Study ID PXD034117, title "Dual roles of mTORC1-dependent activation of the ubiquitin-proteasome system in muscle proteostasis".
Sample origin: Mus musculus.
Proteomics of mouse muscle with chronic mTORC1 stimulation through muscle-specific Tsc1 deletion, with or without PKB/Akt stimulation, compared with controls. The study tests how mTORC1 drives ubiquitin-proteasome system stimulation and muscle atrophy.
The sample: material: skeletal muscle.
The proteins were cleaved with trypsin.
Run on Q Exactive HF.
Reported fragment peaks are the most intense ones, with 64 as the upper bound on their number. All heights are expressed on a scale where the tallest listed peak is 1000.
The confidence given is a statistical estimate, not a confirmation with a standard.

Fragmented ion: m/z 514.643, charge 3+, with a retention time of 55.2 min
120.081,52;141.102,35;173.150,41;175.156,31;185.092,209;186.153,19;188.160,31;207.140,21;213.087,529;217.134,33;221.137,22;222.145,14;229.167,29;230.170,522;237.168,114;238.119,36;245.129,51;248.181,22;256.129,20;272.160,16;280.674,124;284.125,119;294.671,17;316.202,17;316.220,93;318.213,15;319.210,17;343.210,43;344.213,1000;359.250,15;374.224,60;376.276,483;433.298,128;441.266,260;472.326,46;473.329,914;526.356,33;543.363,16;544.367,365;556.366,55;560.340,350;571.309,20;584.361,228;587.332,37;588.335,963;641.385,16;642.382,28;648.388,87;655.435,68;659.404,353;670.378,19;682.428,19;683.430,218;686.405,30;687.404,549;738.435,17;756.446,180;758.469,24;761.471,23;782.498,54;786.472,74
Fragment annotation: F immonium = 120.081, int PD-28 = 185.092, int PD = 213.087, int PF-28 = 217.134, cleaved tag = 230.170, y2^2 = 237.168, int PF = 245.129, int PDA = 284.125, a1 = 316.220, b1 = 344.213, y1-17 = 359.250, y1 = 376.276, b2 = 441.266, y2 = 473.329, y3-18 = 526.356, y3 = 544.367, a3 = 560.340, b3-17 = 571.309, b3 = 588.335, y4-18 = 641.385, a4 = 659.404, b4-17 = 670.378, b4 = 687.404, y5-18 = 738.435, y5 = 756.446, b5 = 786.472
Likeliest peptide: [+229.1629]-NPFVVPDAPK[+229.1629]
Confidence: 0.99
Mods: a TMT 6/10/11-plex tag on the N-terminus and a TMT 6/10/11-plex tag on K10
Molecular formula: C67[13C]8H118N14[15N]2O18
Calculated monoisotopic mass: 1540.9019 Da
Intensity explained: 81%
Cleavages seen: 8 of 9
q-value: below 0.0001
Observed mass: 1540.907 Da
Order taken from the database: P6-D7